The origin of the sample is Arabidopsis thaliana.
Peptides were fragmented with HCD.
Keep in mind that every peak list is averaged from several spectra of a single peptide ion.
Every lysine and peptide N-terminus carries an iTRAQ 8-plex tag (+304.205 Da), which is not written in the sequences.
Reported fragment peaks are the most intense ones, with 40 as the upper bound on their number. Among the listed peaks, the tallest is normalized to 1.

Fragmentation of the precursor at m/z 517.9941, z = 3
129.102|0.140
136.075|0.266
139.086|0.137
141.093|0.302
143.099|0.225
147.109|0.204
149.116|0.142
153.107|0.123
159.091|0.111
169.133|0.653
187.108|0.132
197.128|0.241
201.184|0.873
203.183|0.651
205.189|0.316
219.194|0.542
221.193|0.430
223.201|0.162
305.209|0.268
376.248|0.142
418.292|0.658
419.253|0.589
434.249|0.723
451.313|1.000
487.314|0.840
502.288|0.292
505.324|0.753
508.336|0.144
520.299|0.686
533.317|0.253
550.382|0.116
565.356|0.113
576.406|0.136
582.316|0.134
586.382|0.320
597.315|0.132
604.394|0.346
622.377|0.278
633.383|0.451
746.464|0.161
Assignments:
451.313 → y1 +K
508.336 → y2 +G
565.356 → y3 +G
622.377 → y4 +G
419.253 → b1 +N
520.299 → b2 +T
633.383 → b3 +I
746.464 → b4 +L
502.288 → b2-H2O
305.209 → whole tag
ID: NTILALGGGK (prob. 0.99)
Chemical formula: C55[13C]14H122N18[15N]2O19
Matched intensity: 28%
Bond coverage: 8 of 9
Order not fixed by the main ion series: A5-L6